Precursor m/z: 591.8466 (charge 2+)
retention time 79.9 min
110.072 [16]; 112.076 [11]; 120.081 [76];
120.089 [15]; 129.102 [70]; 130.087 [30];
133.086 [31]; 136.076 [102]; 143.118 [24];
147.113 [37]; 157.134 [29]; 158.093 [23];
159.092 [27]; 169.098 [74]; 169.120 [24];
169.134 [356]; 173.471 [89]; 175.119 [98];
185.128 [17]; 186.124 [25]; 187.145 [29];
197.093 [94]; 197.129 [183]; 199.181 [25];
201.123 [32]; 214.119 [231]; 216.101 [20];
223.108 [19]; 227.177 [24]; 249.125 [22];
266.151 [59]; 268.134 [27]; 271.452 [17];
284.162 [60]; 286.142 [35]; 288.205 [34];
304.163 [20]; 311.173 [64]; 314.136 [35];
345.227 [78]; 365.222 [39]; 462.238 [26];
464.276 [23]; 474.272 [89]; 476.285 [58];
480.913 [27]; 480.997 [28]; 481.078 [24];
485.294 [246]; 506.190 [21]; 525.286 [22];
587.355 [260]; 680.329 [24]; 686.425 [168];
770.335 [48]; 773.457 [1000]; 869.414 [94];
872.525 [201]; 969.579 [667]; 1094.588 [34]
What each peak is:
- y1, 175.119
- y3, 345.227
- y4, 474.272
- y5, 587.355
- y6, 686.425
- y7, 773.457
- y8, 872.525
- y9, 969.579
- y9 2+, 485.294
- b2, 214.119
- b3, 311.173
- y1-NH3, 158.093
- y9-H2O 2+, 476.285
- b2-NH3, 197.093
- a2, 186.124
- internal-PV-CO, 169.134
- internal-PV, 197.129
- internal-PVS-H2O, 266.151
- internal-PVS, 284.162
Leading candidate: VNPVSVLEAVR
Match probability: 99%
Mods: none
Theoretical neutral mass: 1181.6768 Da
Explained intensity: 74%
Cleavages seen: 8 of 10
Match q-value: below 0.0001
Order not fixed by the main ion series: V1-N2, A9-V10

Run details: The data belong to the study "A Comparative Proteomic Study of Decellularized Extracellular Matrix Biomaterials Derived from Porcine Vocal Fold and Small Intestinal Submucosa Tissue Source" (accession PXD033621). Species sampled: Sus scrofa. Conditions of this sample: material: vocal fold; treatment: decellularized. Proteolysis was carried out with trypsin. Data were collected on Orbitrap Fusion.